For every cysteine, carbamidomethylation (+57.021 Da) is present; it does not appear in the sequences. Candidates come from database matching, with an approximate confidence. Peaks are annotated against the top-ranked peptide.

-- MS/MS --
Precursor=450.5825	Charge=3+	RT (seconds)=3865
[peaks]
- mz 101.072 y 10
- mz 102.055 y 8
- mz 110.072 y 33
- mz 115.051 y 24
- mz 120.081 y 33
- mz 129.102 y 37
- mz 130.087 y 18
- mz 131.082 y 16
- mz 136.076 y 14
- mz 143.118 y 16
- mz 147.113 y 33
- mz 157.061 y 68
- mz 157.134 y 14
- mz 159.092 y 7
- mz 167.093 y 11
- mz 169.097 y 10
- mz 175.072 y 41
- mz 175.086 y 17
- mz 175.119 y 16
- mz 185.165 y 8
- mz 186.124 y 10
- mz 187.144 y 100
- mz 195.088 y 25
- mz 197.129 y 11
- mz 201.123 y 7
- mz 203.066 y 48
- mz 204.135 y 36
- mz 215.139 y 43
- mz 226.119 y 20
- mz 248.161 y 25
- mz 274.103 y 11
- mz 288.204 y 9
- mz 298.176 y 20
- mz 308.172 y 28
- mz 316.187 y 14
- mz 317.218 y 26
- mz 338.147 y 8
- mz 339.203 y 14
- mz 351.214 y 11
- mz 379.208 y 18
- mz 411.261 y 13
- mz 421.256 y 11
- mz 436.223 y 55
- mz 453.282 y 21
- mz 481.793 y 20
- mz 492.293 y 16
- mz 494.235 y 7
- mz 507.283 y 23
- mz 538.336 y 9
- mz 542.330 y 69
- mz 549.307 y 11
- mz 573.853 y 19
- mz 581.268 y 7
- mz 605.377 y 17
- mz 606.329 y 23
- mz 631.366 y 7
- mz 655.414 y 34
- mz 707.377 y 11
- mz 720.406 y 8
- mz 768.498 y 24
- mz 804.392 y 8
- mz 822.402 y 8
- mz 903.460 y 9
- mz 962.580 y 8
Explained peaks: 129.102 y1-H2O | 130.087 y1-NH3 | 147.113 y1 | 187.144 a2 | 197.129 b2-H2O | 215.139 b2 | 248.161 y2 | 274.103 int. DTG | 298.176 b3-H2O | 316.187 b3 | 379.208 y11+++ | 411.261 b4-H2O | 436.223 y4 | 549.307 y5 | 606.329 y6 | 707.377 y7 | 804.392 y8-H2O | 822.402 y8 | 903.460 y9-H2O
Assignment: TLTLVDTGIGMTK (probable, 90%)
Elemental formula: C58H104N14O20S | Calculated monoisotopic mass: 1348.7272 Da | Matched intensity: 35% | Bond coverage: 9 of 12

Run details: The analysed material came from Homo sapiens. Sample details: material: bladder tissue; method: LC-MS/MS, Q Exactive HF. Digestion: trypsin. Fragmentation method: HCD.